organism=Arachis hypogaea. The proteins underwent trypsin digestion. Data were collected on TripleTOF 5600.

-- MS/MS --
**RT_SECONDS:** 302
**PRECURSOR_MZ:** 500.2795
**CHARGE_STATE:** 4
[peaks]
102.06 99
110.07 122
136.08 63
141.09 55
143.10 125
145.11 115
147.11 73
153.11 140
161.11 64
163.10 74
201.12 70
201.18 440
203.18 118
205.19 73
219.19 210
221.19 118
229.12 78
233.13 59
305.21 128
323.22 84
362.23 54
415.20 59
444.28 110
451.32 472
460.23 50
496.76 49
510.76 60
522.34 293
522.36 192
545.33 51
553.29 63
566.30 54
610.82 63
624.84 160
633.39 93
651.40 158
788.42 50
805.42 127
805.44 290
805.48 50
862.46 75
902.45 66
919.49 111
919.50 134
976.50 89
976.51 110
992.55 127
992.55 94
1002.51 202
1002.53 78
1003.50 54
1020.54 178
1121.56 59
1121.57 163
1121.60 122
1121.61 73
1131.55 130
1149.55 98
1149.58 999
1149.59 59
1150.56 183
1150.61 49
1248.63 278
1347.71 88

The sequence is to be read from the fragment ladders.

The precursor ion (m/z 500.2795, charge 4+) has a neutral mass of 1997.089 Da.

y ions in order from the C-terminus, measured from water plus a proton (19.018):
y1 451.32: +432.30 = K(+304.21)
y2 522.36: +71.04 = A
y3 651.40: +129.04 = E
Remaining mass between the last y ion and MH+: 1346.70 = a gap, not read here

Take a proton (1.007) as the start and read the b series from the N-terminus:
b ion 805.44: +804.43 = a gap, not read here
b ion 862.46: +57.02 = G
b ion 919.49: +57.03 = G
b ion 1020.54: +101.05 = T
b ion 1149.58: +129.04 = E
b ion 1248.63: +99.05 = V
b ion 1347.71: +99.08 = V
Subtracting water and the last b ion from MH+: 632.38 = a gap, not read here

From these steps alone: (804.43 Da)GGTEVVEAK(+304.21).

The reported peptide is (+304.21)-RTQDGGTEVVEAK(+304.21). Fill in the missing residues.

Gap 804.43 -> (+304.21)-RTQD (804.440)
Calculated mass 1997.100 Da; observed 1997.089 Da.

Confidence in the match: confident
Annotated peaks:
imm(E)	102.06
y1	451.32
y2	522.36
b2-NH3	545.33
y3-H2O	633.39
y3	651.40
b4-NH3	788.42
b4	805.44
b5	862.46
b6-NH3	902.45
b6	919.49
b7-H2O	1002.53
b7-NH3	1003.50
b7	1020.54
b8	1149.58
b9	1248.63
b10	1347.71